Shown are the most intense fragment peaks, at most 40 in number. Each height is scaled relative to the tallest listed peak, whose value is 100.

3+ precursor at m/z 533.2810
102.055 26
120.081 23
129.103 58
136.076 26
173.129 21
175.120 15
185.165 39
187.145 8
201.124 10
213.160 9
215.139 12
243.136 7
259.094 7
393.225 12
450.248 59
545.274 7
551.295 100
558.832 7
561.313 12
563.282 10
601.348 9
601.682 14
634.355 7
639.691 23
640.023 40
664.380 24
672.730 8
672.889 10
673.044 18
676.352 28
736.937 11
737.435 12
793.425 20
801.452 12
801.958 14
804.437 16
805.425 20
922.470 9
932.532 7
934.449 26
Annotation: {"y1": 175.120, "y3": 393.225, "y4": 450.248, "y5": 551.295, "y6": 664.380, "y7": 793.425, "y8": 922.470, "b5": 563.282, "b7": 805.425, "b8": 934.449, "b5-H2O": 545.274, "internal TI-CO": 187.145, "internal TI": 215.139, "internal IE": 243.136, "internal EE": 259.094, "Imm-E": 102.055, "Imm-F": 120.081}
Best match: FKGETIEEITGFAR
Assignment confidence: 0.99
PTMs: none
Molecular formula: C72H112N18O23
Monoisotopic mass: 1596.8148 Da
Bonds covered: 8 of 13
Source protein: Anthranilate phosphoribosyltransferase (trpD, A0A1M6HGI6)
Protein positions: 46-59
Residues the ladder does not order: F1-T5, F12-A13

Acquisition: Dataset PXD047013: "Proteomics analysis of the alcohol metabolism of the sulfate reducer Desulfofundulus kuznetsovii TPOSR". The sample was sourced from Desulfofundulus sp. TPOSR. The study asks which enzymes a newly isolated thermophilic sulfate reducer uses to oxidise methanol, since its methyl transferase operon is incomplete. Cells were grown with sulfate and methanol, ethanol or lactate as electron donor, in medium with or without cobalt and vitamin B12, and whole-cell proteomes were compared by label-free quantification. The proteins had been digested by trypsin. Data were collected with HCD fragmentation on Orbitrap Exploris 480.